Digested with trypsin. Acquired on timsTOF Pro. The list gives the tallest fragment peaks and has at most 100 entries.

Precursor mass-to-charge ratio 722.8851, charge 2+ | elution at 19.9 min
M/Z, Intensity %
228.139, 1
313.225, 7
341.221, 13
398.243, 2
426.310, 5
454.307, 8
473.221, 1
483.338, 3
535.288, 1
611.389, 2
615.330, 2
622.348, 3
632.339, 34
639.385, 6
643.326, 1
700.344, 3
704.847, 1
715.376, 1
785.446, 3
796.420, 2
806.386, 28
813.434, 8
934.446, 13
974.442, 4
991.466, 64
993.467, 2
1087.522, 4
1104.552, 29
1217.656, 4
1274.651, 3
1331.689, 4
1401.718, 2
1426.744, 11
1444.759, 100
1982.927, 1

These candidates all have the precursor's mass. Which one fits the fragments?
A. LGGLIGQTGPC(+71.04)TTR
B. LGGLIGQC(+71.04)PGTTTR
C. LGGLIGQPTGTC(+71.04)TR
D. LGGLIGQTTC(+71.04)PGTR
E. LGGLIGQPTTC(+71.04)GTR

B, peptide LGGLIGQC(+71.04)PGTTTR. The counts of b and y ions that match are 9 for A, 12 for B, 9 for C, 9 for D and 9 for E.

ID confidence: good
What each peak is: 535.288 = y5; 632.339 = y6 +P; 806.386 = y7 +C(+71.04); 934.446 = y8 +Q; 991.466 = y9 +G; 1104.552 = y10 +I; 1274.651 = y12 +GL; 1331.689 = y13 +G; 341.221 = b4; 454.307 = b5 +I; 639.385 = b7 +GQ; 813.434 = b8 +C(+71.04); 974.442 = y9-NH3; 1087.522 = y10-NH3; 313.225 = a4; 426.310 = a5; 611.389 = a7; 1444.759 = parent; 473.221 = int. IGQC(+71.04)